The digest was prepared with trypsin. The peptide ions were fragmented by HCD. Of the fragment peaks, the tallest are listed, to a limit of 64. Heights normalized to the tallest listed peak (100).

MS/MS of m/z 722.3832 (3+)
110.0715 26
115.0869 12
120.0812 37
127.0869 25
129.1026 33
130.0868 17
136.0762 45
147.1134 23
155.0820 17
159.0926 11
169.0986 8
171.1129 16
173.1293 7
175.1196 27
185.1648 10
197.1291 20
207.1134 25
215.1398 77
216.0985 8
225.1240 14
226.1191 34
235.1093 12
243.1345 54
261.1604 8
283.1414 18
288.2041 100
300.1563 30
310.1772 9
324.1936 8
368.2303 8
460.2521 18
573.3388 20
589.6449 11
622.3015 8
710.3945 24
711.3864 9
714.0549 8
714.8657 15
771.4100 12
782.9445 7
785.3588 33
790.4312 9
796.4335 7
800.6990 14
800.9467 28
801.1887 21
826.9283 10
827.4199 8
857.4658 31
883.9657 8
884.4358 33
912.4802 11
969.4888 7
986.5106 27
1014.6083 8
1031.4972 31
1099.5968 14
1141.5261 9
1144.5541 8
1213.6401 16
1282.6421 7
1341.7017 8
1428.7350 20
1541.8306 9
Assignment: ELVGPQLSQNLEFHLGDIR (0.99)
Molecular formula: C96H153N27O30 | Cleavages seen: 15 of 18 | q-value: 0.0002 | Measured neutral mass: 2164.128 Da | Order not fixed by the main ion series: E1-L2, P5-Q6, G16-D17
Assigned peaks: 175.12 [y1]; 288.20 [y2]; 460.25 [y4]; 573.34 [y5]; 710.39 [y6]; 857.47 [y7]; 986.51 [y8]; 1099.60 [y9]; 1213.64 [y10]; 1341.70 [y11]; 1428.74 [y12]; 714.87 [y12^2]; 1541.83 [y13]; 771.41 [y13^2]; 883.97 [y15^2]; 912.48 [y16^2]; 243.13 [b2]; 969.49 [y8-17]; 826.93 [y14-17^2]; 225.12 [b2-18]; 324.19 [b3-18]; 215.14 [a2]; 127.09 [int GP-28]; 155.08 [int GP]; 171.11 [int LG]; 216.10 [int SQ]; 226.12 [int PQ]; 283.14 [int GPQ]; 110.07 [imm. H]; 120.08 [imm. F]